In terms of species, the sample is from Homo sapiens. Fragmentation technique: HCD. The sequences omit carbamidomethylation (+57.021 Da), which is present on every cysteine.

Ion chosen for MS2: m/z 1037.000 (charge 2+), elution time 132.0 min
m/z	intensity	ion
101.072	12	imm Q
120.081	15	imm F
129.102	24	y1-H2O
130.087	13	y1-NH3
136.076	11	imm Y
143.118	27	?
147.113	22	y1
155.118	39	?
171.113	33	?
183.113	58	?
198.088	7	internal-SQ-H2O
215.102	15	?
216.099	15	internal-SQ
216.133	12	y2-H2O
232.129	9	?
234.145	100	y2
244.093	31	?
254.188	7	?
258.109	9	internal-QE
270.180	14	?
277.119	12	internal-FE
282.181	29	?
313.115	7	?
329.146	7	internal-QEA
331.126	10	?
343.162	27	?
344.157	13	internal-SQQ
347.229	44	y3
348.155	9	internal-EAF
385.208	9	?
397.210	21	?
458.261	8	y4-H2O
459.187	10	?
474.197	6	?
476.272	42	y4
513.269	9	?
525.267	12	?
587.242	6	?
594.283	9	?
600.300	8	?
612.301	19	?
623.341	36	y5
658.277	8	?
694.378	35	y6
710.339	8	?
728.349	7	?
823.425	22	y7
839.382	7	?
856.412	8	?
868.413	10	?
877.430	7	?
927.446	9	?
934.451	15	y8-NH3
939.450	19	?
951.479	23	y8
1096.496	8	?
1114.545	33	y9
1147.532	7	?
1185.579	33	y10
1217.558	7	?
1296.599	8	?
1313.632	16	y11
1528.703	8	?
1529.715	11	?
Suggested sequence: [Acetyl]-TTVSNSQQAYQEAFEISK (high)
Calculated monoisotopic mass: 2071.9698 Da | Intensity explained: 52% | Observed mass: 2071.985 Da | Order not fixed by the main ion series: T1-Q7